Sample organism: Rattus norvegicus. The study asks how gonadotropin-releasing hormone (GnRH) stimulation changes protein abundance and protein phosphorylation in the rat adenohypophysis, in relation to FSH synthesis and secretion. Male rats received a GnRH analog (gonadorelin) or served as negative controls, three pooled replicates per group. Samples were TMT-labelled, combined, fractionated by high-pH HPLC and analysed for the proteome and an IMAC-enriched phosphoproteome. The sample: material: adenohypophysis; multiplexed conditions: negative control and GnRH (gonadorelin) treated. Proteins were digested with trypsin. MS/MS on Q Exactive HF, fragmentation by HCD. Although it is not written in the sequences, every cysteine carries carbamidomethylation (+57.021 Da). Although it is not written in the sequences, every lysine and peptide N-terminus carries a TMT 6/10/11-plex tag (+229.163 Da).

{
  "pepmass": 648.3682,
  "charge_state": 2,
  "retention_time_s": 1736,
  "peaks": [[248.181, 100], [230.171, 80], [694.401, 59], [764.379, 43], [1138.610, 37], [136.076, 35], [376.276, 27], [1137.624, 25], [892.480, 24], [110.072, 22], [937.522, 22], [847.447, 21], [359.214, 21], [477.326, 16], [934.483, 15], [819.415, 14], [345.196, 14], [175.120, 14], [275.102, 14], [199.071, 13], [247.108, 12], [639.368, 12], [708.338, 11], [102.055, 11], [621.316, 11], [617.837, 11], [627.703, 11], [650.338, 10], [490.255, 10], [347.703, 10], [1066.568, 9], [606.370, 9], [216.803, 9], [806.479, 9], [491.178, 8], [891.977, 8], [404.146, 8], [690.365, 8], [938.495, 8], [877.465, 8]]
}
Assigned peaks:
376.276: y1 +K
477.326: y2 +T
606.370: y3 +E
806.479: y5 +SL
937.522: y6 +M
359.214: b1 +E
490.255: b2 +M
690.365: b4 +SL
819.415: b5 +E
639.368: precursor-H2O 2+
102.055: imm E
230.171: whole tag
Interpretation: EMSLETK
Confidence: 0.80
Lower-ranked matches: EMVTETK - 0.15
More than one sequence is compatible with the scan.
Observed mass: 1294.722 Da